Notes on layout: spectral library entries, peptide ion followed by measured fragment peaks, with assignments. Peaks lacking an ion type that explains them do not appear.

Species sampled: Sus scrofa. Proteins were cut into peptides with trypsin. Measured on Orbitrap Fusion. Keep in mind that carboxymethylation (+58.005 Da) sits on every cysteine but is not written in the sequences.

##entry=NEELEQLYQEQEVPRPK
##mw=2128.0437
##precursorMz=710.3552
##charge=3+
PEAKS
216.098 (0.355) <a2>
226.082 (0.272) <b2-H2O>
243.133 (0.105) <int. EL>
244.093 (0.468) <b2>
244.166 (0.150) <y2>
249.162 (0.077) <y4++>
258.109 (0.192) <int. EQ>
356.108 (0.089) <b3-NH3>
371.193 (0.091) <int. LEQ>
373.135 (0.368) <b3>
497.320 (1.000) <y4>
596.391 (0.235) <y5>
637.328 (0.236) <y10++>
693.872 (0.188) <y11++>
725.428 (0.203) <y6>
743.323 (0.081) <b6>
748.903 (0.096) <y12-H2O++>
749.398 (0.247) <y12-NH3++>
757.904 (0.328) <y12++>
813.413 (0.130) <y13-H2O++>
822.420 (0.431) <y13++>
853.492 (0.252) <y7>
856.414 (0.121) <b7>
878.967 (0.437) <y14++>
879.467 (0.529) <y14++ isotope>
934.476 (0.159) <y15-H2O++>
943.488 (0.475) <y15++>
982.532 (0.323) <y8>
1093.568 (0.198) <y9-NH3>
1110.591 (0.370) <y9>
1273.649 (0.434) <y10>
1386.737 (0.109) <y11>
Match probability: 0.99

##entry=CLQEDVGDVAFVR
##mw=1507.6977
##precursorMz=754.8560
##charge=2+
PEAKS
247.111 (0.436) <a2>
275.107 (0.211) <b2>
403.167 (0.211) <b3>
492.293 (0.213) <y4>
591.366 (0.238) <y5>
608.805 (0.311) <y11-H2O++>
763.412 (1.000) <y7>
977.503 (0.617) <y9>
1088.534 (0.207) <y10-H2O>
1106.548 (0.649) <y10>
1234.608 (0.342) <y11>
Match probability: 0.99

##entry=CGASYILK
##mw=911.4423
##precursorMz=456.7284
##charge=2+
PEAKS
129.102 (0.441) <y1-H2O>
130.086 (0.419) <y1-NH3>
134.027 (0.883) <a1>
136.076 (0.304) <imm(Y)>
147.113 (0.781) <y1>
191.048 (0.420) <a2>
199.180 (0.186) <int. IL-CO>
201.033 (0.167) <b2-H2O>
219.043 (0.750) <b2>
223.108 (0.163) <int. SY-CO>
227.175 (0.111) <int. IL>
242.187 (0.122) <y2-H2O>
249.159 (0.084) <int. YI-CO>
251.103 (0.175) <int. SY>
260.197 (0.882) <y2>
272.070 (0.108) <b3-H2O>
277.156 (0.064) <int. YI>
290.081 (0.122) <b3>
304.130 (0.129) <int. ASY-H2O>
312.192 (0.073) <y5++>
322.139 (0.066) <int. ASY>
359.103 (0.160) <b4-H2O>
364.187 (0.302) <int. SYI>
373.281 (0.445) <y3>
435.225 (0.100) <int. ASYI>
522.165 (0.136) <b5-H2O>
536.344 (0.446) <y4>
623.376 (1.000) <y5>
694.412 (0.476) <y6>
751.434 (0.446) <y7>
Match probability: 0.99